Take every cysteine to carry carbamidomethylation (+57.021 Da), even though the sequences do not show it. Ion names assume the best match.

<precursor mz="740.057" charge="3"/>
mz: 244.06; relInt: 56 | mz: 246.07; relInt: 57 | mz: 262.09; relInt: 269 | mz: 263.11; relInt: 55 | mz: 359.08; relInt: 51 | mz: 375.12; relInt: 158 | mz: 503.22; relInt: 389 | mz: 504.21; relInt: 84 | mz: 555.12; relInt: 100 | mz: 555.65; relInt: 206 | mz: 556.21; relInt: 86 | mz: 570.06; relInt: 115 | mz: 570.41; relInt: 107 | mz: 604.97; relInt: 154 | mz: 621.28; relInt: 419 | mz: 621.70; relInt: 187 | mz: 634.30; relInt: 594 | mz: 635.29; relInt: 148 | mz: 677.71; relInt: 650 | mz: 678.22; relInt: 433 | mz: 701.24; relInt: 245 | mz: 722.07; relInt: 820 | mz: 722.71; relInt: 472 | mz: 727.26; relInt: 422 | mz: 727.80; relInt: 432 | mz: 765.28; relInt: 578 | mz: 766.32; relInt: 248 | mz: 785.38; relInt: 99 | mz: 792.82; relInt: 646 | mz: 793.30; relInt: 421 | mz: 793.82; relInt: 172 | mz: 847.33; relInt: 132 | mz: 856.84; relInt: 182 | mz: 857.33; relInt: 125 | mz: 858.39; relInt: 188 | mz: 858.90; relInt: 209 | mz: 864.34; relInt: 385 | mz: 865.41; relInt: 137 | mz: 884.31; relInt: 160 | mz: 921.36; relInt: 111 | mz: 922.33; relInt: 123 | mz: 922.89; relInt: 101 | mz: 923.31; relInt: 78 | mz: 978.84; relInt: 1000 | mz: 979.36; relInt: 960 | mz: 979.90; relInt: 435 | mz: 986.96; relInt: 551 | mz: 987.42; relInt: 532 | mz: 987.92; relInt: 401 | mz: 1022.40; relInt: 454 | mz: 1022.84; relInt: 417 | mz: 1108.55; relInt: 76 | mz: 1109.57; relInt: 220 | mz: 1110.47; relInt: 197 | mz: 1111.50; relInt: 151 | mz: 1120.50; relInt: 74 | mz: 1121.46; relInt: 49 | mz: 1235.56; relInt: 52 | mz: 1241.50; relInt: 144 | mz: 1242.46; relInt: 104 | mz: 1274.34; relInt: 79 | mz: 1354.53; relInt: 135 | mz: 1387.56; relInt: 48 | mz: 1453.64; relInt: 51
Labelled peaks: 262.09 -> y2, 375.12 -> y3, 503.22 -> y4, 634.30 -> y5, 765.28 -> y6, 864.34 -> y7, 1108.55 -> y9, 555.12 -> y9(2+), 986.96 -> y17(2+), 246.07 -> b2, 570.06 -> b5, 884.31 -> b8, 555.65 -> b10(2+), 1241.50 -> b11, 621.28 -> b11(2+), 1354.53 -> b12, 677.71 -> b12(2+), 1453.64 -> b13, 727.80 -> b13(2+), 792.82 -> b14(2+), 858.90 -> b15(2+), 922.33 -> b16(2+), 978.84 -> b17(2+), 1022.40 -> b18(2+), 244.06 -> y2-18, 847.33 -> y7-17, 504.21 -> y4 M+1, 635.29 -> y5 M+1, 766.32 -> y6 M+1, 865.41 -> y7 M+1, 1242.46 -> b11 M+1
Peptide call: MNPQVSNIIIMLVMMQLSR, probability 99%
Chemical formula: C95H168N26O26S4
Protein match: SRP-independent targeting protein 3 (PHO88, P38264)
Species: Saccharomyces cerevisiae
Precursor neutral mass: 2217.149 Da
Stretches of unproven order: M1-N2, P3-V5, S6-I8

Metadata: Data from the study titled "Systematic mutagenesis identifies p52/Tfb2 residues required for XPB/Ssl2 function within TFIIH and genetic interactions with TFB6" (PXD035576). The sample was taken from Saccharomyces cerevisiae. Recorded for this sample: material: Rad3-protein A immunoprecipitate (TFIIH) from whole-cell extract; medium: CSM minus leucine; extract: IgG pull-down, TEV elution, trypsin digest. The peptides come from proteins digested with trypsin. Analysis was carried out on Orbitrap Eclipse. Fragments were measured at unit resolution, so match them within 0.5 m/z.